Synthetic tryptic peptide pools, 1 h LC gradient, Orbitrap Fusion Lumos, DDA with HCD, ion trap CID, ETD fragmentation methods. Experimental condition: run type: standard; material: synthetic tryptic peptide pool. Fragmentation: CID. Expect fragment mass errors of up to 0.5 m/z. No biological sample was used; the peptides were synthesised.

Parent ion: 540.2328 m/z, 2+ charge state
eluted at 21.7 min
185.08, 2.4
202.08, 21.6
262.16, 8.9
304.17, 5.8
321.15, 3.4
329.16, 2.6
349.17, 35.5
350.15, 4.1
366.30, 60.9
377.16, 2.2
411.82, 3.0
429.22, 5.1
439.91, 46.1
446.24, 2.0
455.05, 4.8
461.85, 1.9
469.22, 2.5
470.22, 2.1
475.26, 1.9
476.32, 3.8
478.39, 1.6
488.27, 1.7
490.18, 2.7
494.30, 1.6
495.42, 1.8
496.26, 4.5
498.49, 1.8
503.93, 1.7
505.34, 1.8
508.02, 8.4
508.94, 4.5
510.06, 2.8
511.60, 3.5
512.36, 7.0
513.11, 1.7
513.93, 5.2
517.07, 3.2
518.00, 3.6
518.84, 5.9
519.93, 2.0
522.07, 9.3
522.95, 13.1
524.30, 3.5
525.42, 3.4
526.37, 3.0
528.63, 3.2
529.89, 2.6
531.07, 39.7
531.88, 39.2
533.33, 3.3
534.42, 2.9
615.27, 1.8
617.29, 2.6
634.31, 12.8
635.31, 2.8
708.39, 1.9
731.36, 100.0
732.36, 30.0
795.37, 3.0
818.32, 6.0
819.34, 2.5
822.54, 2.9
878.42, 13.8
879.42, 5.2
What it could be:
1. SNFPPC[Carbamidomethyl]DSR (almost certain, 99%)
Modified residues: carbamidomethylation on C6
Formula: C44H66N14O16S
Theoretical neutral mass: 1078.4502 Da
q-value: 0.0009
Measured neutral mass: 1078.451 Da
Order not shown by the fragments: S1-N2, P5-C6, S8-R9
Annotated peaks:
  262.16 y2
  377.16 y3
  634.31 y5
  731.36 y6
  366.30 y6^2
  878.42 y7
  439.91 y7^2
  202.08 b2
  349.17 b3
  446.24 b4
  818.32 b7
  617.29 y5-17
  185.08 b2-17
  429.22 b4-17
  321.15 a3
  531.07 precursor-18^2
  350.15 b3 13C
  635.31 y5 13C
  732.36 y6 13C
  819.34 b7 13C
  879.42 y7 13C